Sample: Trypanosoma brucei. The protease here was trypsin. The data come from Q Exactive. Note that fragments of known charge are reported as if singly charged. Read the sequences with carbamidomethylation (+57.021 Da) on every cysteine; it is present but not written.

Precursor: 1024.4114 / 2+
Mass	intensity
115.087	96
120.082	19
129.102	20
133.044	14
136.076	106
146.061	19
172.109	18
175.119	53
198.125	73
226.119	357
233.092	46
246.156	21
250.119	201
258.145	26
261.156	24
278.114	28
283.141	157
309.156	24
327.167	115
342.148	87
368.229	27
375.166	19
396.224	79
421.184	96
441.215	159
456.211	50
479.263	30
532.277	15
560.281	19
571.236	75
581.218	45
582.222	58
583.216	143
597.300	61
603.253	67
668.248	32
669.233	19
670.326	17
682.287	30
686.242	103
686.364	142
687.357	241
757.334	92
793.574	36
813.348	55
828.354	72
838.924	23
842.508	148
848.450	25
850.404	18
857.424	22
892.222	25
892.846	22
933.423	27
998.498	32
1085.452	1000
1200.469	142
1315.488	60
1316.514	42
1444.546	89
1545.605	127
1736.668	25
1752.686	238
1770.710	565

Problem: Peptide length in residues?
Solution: Its length is 17 residues.

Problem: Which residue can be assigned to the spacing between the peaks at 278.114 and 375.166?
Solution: The gap amounts to 97.052; the matching residue is proline (P) at residue mass 97.053.

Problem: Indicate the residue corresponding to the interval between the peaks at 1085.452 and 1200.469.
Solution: The step is 115.017; aspartate (D) has residue mass 115.027 and matches it.

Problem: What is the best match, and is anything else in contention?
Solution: NYPQTEDDPCACSTYAR 99%

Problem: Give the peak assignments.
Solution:
133.044  imm(C(cam))
136.076  imm(Y)
175.119  y1
198.125  internal PQ-CO
226.119  internal PQ
246.156  y2
250.119  a2
278.114  b2
309.156  internal PQT-H2O
327.167  internal PQT
375.166  b3
456.211  internal PQTE
571.236  internal PQTED
597.300  y5
757.334  y6
1085.452  y9
1200.469  y10
1444.546  y12
1545.605  y13
1752.686  y15-H2O
1770.710  y15